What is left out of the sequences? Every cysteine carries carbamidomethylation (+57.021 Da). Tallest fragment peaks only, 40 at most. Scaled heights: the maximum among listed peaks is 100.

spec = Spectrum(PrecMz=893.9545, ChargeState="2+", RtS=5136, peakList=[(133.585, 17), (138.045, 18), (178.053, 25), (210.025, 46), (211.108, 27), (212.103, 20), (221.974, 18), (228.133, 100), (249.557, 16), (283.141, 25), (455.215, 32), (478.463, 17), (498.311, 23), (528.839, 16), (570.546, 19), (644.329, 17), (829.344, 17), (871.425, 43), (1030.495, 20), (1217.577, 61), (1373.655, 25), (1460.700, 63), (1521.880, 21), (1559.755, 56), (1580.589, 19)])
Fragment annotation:
m/z 211.108: b2-NH3
m/z 228.133: b2
m/z 498.311: y4
m/z 1217.577: y10
m/z 1373.655: y12
m/z 1460.700: y13
m/z 1559.755: y14
Assignment: VQVSGVSDETTWHTLK, 90%
Chemical formula: C78H123N21O27
Error: +2.6 ppm
Backbone bonds with an ion: 5 of 15
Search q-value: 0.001
Measured neutral mass: 1785.894 Da

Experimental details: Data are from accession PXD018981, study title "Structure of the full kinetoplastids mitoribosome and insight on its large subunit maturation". The study's record names Leishmania tarentolae and Trypanosoma cruzi cruzi. Digest: trypsin. Spectrometer: Q Exactive.